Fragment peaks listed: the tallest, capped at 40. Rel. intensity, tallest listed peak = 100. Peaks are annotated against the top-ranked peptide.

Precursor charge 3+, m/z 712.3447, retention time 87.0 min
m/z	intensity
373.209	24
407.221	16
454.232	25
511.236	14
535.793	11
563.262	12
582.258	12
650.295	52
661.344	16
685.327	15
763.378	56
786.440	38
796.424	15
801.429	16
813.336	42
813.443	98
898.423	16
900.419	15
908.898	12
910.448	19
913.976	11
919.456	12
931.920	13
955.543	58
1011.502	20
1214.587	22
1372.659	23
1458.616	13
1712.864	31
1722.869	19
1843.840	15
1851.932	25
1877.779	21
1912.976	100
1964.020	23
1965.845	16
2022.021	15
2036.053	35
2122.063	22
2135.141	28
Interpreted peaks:
- 563.262: y4
- 650.295: y5
- 763.378: y6
- 910.448: y7
- 685.327: b6
- 1372.659: b12
Best candidate: SHTVPYPDITNFLSVDC[Propionamide]R
Est. probability: 90%
Explained intensity: 17% | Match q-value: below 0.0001 | Protein: Brefeldin A-inhibited guanine nucleotide-exchange protein 3 (ARFGEF3, Q5TH69) | Residues: 566-583 | Taxon: Homo sapiens | Order taken from the database: S1-Y6, P7-N11, V15-R18

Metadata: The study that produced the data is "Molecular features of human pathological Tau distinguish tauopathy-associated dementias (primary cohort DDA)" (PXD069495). The biological source of the sample is Homo sapiens. Recorded for this sample: material: cerebral cortex; clinical group: Alzheimer disease; extract: sarkosyl-insoluble fraction. Enzyme used for proteolysis: trypsin. MS used: timsTOF Pro.